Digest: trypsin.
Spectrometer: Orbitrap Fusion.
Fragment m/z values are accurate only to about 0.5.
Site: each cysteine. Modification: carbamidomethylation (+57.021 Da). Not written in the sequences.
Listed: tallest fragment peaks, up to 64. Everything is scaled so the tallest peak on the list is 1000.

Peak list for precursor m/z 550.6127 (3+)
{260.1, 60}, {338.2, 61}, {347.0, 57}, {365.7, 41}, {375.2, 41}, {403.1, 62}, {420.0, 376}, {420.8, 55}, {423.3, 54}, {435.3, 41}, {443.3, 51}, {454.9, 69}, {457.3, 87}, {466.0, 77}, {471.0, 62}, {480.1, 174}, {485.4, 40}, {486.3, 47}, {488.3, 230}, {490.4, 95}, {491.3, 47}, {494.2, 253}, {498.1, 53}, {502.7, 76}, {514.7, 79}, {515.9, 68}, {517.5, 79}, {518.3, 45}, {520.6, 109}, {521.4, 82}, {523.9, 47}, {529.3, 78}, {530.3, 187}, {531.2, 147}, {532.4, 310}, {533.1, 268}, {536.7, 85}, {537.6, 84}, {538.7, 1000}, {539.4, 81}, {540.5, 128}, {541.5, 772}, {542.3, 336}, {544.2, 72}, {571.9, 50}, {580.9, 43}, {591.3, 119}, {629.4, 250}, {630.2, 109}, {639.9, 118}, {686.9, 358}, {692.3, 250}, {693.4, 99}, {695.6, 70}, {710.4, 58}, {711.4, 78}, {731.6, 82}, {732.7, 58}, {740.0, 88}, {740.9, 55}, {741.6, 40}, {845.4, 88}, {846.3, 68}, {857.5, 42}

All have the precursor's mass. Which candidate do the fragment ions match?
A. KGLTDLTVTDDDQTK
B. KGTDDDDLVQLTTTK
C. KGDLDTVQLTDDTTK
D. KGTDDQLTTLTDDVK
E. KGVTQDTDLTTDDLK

Answer: E, KGVTQDTDLTTDDLK.

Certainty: high
Marked peaks:
m/z 686.9: b13-H2O²⁺
m/z 629.4: b12-H2O²⁺ or b6
m/z 692.3: y6
m/z 530.3: b10²⁺
m/z 480.1: b9²⁺
m/z 591.3: y5
m/z 693.4: y6 iso1
m/z 845.4: b8
m/z 260.1: y2
m/z 423.3: b8²⁺
m/z 580.9: b11²⁺
m/z 365.7: b7²⁺
m/z 375.2: y3